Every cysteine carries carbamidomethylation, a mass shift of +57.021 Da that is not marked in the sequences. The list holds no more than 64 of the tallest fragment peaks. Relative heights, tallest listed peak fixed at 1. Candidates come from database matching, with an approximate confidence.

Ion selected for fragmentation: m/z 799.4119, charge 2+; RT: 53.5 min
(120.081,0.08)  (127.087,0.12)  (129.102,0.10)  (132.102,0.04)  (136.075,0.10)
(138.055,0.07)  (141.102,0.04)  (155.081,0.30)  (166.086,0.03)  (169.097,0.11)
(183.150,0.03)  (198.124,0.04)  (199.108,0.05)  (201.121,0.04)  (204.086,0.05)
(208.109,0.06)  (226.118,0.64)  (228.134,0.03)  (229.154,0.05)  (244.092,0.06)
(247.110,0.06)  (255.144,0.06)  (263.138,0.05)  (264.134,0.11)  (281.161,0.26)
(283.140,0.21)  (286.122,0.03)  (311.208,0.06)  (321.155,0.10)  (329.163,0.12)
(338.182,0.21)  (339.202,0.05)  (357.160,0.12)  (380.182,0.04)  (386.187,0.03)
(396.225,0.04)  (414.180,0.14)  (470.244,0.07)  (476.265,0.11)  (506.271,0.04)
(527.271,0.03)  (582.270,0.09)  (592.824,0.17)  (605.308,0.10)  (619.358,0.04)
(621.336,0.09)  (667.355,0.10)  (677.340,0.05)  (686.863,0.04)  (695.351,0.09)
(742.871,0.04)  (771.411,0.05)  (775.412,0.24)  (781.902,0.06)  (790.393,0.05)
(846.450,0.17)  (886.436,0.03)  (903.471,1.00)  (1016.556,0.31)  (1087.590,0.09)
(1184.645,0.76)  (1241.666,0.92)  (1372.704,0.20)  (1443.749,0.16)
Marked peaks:
- y(1)+ +L, 132.102
- y(4)+ +RMG, 476.265
- y(5)+ +E, 605.308
- y(7)+ +GI, 775.412
- y(8)+ +A, 846.450
- y(9)+ +G, 903.471
- y(10)+ +L, 1016.556
- y(11)+ +A, 1087.590
- y(12)+ +P, 1184.645
- y(12)++, 592.824
- y(13)+ +G, 1241.666
- y(13)++, 621.336
- y(14)+ +M, 1372.704
- y(14)++, 686.863
- y(15)+ +A, 1443.749
- b(2)+ +GP, 155.081
- b(3)+ +A, 226.118
- b(4)+ +M, 357.160
- b(5)+ +G, 414.180
- b(7)+ +PA, 582.270
- b(8)+ +L, 695.351
- y(9)-NH3+, 886.436
- b(3)-H2O+, 208.109
- b(8)-H2O+, 677.340
- a(2)+, 127.087
- a(3)+, 198.124
- a(4)+, 329.163
- a(5)+, 386.187
- a(8)+, 667.355
- internal PA-CO, 141.102
- internal PA, 169.097
- internal MGP, 286.122
- internal GPAL, 339.202
Putative IDs:
1. GPAMGPALGAGIERMGL | almost certain, 99%
Mods: none
Elemental formula: C68H116N20O20S2
Monoisotopic mass: 1596.8116 Da
Share of listed intensity explained: 74%
Bond coverage: 12 of 16
Source protein: Heterogeneous nuclear ribonucleoprotein M (HNRNPM, P52272)
Position in protein: 593-609
Measured neutral mass: 1596.809 Da

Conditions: Species sampled: Homo sapiens. The sample: strain: HEK 293T; extract: chymotrypsin digest. Cleaved with chymotrypsin. These are HCD spectra acquired on Q Exactive.